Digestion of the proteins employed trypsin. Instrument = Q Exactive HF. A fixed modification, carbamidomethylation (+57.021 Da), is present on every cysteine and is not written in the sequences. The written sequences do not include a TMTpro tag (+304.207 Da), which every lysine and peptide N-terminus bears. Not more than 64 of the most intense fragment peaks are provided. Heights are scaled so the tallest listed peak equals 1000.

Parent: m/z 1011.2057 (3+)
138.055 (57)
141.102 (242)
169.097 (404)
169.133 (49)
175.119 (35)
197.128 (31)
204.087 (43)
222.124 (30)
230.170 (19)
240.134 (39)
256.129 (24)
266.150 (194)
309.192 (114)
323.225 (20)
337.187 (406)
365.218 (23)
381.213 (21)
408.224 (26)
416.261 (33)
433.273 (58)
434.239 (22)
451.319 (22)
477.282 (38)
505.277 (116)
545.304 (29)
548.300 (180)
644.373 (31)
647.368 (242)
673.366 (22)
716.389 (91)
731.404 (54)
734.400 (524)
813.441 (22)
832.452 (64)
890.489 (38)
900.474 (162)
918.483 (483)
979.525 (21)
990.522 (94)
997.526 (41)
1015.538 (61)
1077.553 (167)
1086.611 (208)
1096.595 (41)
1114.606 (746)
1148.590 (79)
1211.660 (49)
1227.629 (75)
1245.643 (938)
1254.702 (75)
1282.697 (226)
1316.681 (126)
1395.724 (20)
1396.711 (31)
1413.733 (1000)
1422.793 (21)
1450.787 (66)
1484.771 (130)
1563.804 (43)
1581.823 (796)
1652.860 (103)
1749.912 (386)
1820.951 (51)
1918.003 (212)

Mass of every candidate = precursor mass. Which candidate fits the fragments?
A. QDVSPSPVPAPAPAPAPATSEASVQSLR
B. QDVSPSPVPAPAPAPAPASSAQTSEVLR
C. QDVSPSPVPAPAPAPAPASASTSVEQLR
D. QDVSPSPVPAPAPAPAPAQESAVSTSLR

C, i.e. QDVSPSPVPAPAPAPAPASASTSVEQLR. b and y ions matched in the spectrum: 22 for A, 24 for B, 28 for C and 22 for D.

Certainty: 0.99
Peaks accounted for: 141.102 (internal PA-CO), 169.097 (internal PA), 169.133 (internal PV-CO), 175.119 (y1), 197.128 (internal PV), 240.134 (internal APA), 256.129 (internal PAS), 266.150 (internal PAP), 337.187 (internal PAPA), 365.218 (internal PVPA), 381.213 (internal PSPV), 416.261 (y3), 433.273 (b1), 434.239 (internal PAPAP), 505.277 (internal PAPAPA), 545.304 (y4), 548.300 (b2), 644.373 (y5), 647.368 (b3), 716.389 (b4-H2O), 731.404 (y6), 734.400 (b4), 813.441 (b5-H2O), 832.452 (y7), 890.489 (a6), 900.474 (b6-H2O), 918.483 (b6), 990.522 (y9), 997.526 (b7-H2O), 1015.538 (b7), 1077.553 (y10), 1086.611 (a8), 1096.595 (b8-H2O), 1114.606 (b8), 1148.590 (y11), 1211.660 (b9), 1227.629 (y12-H2O), 1245.643 (y12), 1254.702 (a10), 1282.697 (b10), 1316.681 (y13), 1395.724 (y14-H2O), 1396.711 (y14-NH3), 1413.733 (y14), 1422.793 (a12), 1450.787 (b12), 1484.771 (y15), 1563.804 (y16-H2O), 1581.823 (y16), 1652.860 (y17), 1749.912 (y18), 1820.951 (y19), 1918.003 (y20)